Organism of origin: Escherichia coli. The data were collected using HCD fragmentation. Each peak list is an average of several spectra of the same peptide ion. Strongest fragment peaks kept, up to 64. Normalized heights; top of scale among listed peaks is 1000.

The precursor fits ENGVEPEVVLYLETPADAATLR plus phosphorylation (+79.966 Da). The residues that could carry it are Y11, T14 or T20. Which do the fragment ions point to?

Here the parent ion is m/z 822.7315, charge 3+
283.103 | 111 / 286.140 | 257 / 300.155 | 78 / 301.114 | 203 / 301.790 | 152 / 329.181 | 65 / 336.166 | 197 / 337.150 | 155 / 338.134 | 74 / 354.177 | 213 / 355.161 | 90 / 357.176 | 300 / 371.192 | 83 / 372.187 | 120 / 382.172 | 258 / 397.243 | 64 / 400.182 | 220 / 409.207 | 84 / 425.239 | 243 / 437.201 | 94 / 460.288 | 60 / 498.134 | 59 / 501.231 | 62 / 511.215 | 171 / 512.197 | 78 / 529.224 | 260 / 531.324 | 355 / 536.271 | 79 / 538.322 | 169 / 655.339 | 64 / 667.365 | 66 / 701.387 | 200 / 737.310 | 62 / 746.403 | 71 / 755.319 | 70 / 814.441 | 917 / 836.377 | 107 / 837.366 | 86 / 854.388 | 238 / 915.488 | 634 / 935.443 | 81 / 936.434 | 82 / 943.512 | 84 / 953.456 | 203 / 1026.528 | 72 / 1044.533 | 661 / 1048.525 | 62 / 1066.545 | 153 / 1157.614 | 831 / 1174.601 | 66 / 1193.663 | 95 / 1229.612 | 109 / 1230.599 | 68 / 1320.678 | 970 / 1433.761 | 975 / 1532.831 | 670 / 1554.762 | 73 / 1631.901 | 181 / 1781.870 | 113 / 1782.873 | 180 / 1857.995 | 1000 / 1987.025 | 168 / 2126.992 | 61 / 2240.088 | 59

The position is Y11, as in ENGVEPEVVLY[Phospho]LETPADAATLR. Fits Y11, not T14: y9 at 915.488, y10 at 1044.533 and y11 at 1157.614. Y11 accounts for y8 at 814.441, y10 at 1044.533 and y11 at 1157.614, which T20 cannot do.

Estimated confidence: 0.99
Peak identities:
y8 814.441
y11 1157.614
y10 1044.533
y9 915.488
y5 531.324
b5 529.224
b4-H2O 382.172
int GVE 286.140
int PEVV 425.239
b8 854.388
b4 400.182
b9 953.456
b3 301.114
b5-H2O 511.215
int PEVVL 538.322
b10 1066.545
a4 372.187
b3-H2O 283.103
b8-H2O 836.377
int PADA 355.161
b8-NH3 837.366
b9-NH3 936.434
b9-H2O 935.443
b5-NH3 512.197
y10-H2O 1026.528
b7 755.319
b7-H2O 737.310
a5 501.231
b10-H2O 1048.525
y4 460.288